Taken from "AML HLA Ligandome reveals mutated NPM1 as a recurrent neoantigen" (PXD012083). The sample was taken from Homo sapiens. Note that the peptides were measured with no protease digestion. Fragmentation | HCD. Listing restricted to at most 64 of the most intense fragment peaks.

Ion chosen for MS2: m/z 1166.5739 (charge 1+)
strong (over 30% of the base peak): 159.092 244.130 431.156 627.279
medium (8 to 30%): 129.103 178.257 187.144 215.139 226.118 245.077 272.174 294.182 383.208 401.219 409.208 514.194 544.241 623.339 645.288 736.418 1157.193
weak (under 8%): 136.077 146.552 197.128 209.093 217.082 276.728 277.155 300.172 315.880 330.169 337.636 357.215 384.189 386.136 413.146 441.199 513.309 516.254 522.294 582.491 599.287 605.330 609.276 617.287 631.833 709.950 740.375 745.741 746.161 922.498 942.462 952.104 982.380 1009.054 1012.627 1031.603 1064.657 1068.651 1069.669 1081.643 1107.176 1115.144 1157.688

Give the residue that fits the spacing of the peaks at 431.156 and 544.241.
That is a gap of 113.085, so it matches leucine or isoleucine (L/I) (residue mass 113.084).

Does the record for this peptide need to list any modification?
No modifications to list.

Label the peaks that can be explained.
294.182 → y2 +KF
409.208 → y3 +D
522.294 → y4 +I
623.339 → y5 +T
736.418 → y6 +I
922.498 → y7 +W
245.077 → b2 +DE
431.156 → b3 +W
544.241 → b4 +I
645.288 → b5 +T
605.330 → y5-H2O
627.279 → b5-H2O
217.082 → a2
187.144 → int(IT-CO)
197.128 → int(IT-H2O)
215.139 → int(IT)
244.130 → int(DK)
272.174 → int(WI-CO)
300.172 → int(WI)
330.169 → int(TID)
357.215 → int(IDK)
383.208 → int(WIT-H2O)
401.219 → int(WIT)
159.092 → imm. W

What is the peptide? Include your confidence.
DEWITIDKF
Probability correct: 99%

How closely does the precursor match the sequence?
Theoretical m/z 1166.5728; mass error +0.9 ppm.

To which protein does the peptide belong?
tRNA (guanosine(18)-2'-O)-methyltransferase TARBP1 (TARBP1, Q13395), residues 1372 to 1380.

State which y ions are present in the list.
y2, y3, y4, y5, y6 and y7.

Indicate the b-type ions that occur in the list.
b2, b3, b4 and b5.